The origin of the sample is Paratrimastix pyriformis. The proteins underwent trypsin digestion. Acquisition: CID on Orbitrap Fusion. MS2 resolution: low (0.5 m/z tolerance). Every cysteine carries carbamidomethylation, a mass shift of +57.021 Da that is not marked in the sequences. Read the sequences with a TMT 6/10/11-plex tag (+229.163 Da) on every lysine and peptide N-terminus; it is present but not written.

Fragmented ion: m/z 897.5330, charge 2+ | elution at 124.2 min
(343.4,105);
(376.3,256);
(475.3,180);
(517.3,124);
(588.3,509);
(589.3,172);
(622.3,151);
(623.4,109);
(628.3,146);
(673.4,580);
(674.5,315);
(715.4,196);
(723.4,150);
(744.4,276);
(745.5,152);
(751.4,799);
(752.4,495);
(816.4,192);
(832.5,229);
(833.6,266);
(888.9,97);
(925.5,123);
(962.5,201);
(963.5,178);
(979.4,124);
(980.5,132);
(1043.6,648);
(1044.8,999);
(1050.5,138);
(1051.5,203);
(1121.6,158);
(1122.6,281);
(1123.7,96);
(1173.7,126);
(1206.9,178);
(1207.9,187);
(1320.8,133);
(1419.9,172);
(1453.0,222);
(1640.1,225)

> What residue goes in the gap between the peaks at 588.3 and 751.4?
The match is tyrosine (Y): gap 163.1, residue mass 163.1.

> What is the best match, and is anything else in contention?
1. LSSAYPNPLFVK (prob. 0.99)

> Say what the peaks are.
y1 = 376.3 | y2 = 475.3 | y3 = 622.3 | y5 = 832.5 | y7 = 1043.6 | b1 = 343.4 | b3 = 517.3 | b4 = 588.3 | b5 = 751.4 | b7 = 962.5 | a5 = 723.4 | b4 isotope = 589.3 | b5 isotope = 752.4

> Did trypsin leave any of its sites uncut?
No, none.